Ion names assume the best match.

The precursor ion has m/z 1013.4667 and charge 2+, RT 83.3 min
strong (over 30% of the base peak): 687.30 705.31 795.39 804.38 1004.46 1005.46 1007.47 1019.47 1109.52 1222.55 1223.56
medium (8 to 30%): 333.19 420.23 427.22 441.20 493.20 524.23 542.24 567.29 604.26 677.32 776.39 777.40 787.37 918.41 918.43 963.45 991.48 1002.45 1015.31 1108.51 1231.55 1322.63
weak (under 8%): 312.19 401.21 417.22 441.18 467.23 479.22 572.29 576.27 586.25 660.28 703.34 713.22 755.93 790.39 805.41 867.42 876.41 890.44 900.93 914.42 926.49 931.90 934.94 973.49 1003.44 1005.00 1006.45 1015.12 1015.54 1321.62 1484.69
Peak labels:
* 312.19 = b3
* 333.19 = y2
* 420.23 = y3
* 427.22 = b4
* 441.18 = int. PDPM
* 441.20 = int. PLDD
* 493.20 = int. DDYV
* 524.23 = b5-H2O
* 542.24 = b5
* 567.29 = y4
* 604.26 = int. PLDDY
* 677.32 = a6
* 687.30 = b6-H2O
* 705.31 = b6
* 776.39 = a7
* 795.39 = y6
* 804.38 = b7
* 914.42 = y15(2+)
* 918.41 = b8
* 991.48 = a9
* 1004.46 = prec-H2O(2+)
* 1007.47 = y8
* 1019.47 = b9
* 1108.51 = y9
* 1222.55 = y10
* 1223.56 = y10 13C
* 1231.55 = b11
* 1321.62 = y11
* 1322.63 = y11 13C
* 1484.69 = y12
Leading candidate: TPLDDYVNTPDPMFSWK (0.99)
Formula: C93H132N20O29S
Calculated mass: 2024.9190 Da
Cleavages seen: 12 of 16
Observed mass: 2024.919 Da
Stretches of unproven order: T1-P2, P10-D11, P12-M13, W16-K17

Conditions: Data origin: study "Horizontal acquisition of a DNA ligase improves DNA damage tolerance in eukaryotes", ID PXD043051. This sample is of Adineta vaga origin. Sample details: material: whole animal soluble protein extract. Protein cleavage by trypsin. Acquisition was done on timsTOF Pro.